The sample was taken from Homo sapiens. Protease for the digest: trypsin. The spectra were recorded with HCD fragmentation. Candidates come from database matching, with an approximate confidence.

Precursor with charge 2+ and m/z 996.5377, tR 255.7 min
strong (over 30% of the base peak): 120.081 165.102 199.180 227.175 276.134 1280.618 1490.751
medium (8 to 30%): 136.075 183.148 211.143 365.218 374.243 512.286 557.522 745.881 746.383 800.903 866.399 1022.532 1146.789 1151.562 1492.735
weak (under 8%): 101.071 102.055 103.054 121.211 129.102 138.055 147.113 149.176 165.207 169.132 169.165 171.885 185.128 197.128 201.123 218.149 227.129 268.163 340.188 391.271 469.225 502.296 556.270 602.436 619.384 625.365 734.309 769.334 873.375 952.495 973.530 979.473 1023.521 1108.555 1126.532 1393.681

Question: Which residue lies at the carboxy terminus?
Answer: Lysine, K.

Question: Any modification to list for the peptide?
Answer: The answer is no.

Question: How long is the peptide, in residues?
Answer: Length: 16 residues.

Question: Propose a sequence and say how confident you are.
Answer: LIFQPIEESFYIFFAK, very likely, 90%

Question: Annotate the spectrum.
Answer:
147.113	y1
218.149	y2
365.218	y3
512.286	y4
625.365	y5
1022.532	y8
1151.562	y9
1280.618	y10
1490.751	y12
745.881	y12++
227.175	b2
374.243	b3
502.296	b4
129.102	y1-H2O
201.123	y2-NH3
800.903	y13-H2O++
199.180	a2
183.148	int PI-CO
211.143	int PI
276.134	int FQ
340.188	int PIE
469.225	int PIEE
101.071	immonium Q
102.055	immonium E
120.081	immonium F
136.075	immonium Y
746.383	y12++ iso1

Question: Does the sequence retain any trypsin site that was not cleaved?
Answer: Missed sites: 0.

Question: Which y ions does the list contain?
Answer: y1, y2, y3, y4, y5, y8, y9, y10 and y12.

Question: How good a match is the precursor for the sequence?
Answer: Calculated m/z 996.5295 implies an error of +8.2 ppm.

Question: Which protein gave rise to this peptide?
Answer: Man(5)GlcNAc(2)-PP-dolichol translocation protein RFT1 (RFT1, Q96AA3), residues 291 to 306.